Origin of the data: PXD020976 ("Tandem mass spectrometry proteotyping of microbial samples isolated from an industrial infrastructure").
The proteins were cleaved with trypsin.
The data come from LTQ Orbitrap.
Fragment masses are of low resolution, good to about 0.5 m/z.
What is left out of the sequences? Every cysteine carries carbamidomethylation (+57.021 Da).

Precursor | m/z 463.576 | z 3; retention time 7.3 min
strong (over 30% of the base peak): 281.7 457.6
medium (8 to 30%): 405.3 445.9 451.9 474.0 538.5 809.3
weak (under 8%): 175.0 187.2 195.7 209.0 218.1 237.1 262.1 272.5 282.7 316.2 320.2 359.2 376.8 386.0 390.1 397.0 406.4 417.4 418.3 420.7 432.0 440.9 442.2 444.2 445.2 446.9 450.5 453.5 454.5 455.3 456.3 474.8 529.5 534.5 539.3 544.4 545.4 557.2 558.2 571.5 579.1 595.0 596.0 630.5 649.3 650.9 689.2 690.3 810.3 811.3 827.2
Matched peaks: 281.7 y5++ | 417.4 y7++ | 474.0 y8++ | 538.5 y9++ | 595.0 y10++ | 544.4 y5-H2O | 809.3 b7-H2O | 405.3 b7-H2O++ | 457.6 precursor-H2O+++ | 810.3 b7-H2O M+1
Candidate peptides:
  EAIELRDGDKSR | 99%
Mods: none
Elemental formula: C56H97N19O22
Monoisotopic mass: 1387.7056 Da
Bonds covered: 5 of 11
Protein match: Enolase (eno, B2U9C3)
Precursor neutral mass: 1387.706 Da
Residues the ladder does not order: E1-A2, R6-D7, G8-R12